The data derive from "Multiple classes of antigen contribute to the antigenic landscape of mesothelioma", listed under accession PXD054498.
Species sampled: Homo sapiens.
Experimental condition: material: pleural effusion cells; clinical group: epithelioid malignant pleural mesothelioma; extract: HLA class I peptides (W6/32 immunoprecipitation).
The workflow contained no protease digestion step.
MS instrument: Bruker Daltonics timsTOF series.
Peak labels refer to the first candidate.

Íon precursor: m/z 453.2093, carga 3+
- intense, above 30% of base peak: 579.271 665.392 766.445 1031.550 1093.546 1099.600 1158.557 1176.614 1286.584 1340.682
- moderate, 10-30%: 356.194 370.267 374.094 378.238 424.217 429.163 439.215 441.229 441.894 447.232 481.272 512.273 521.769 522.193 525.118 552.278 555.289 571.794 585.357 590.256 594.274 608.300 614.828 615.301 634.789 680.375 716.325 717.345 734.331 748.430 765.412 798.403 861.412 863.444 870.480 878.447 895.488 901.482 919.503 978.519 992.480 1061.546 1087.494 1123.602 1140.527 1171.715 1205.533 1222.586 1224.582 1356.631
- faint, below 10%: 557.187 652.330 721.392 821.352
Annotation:
424.217  y3+ +KNY
665.392  y5+ +KI
766.445  y6+ +T
895.488  y7+ +E
521.769  y8++ +M(+15.99)
579.271  y9++ +D
1286.584  y10+ +E
821.352  b7+
748.430  y6-H2O+
878.447  y7-NH3+
978.519  y8-CH4SO+
1093.546  y9-CH4SO+
1140.527  y9-NH3+
1222.586  y10-CH4SO+
634.789  y10-H2O++
1158.557  b10-H2O+
Matches:
* AEDM(+15.99)ETKIKNY, confident
PTMs: oxidation on M4; Molecular formula: C57H92N14O22S; Calculated mass: 1356.6231 Da; Precursor error: -12.5 ppm; Share of listed intensity explained: 37%; Organism: Homo sapiens; Neutral mass: 1356.606 Da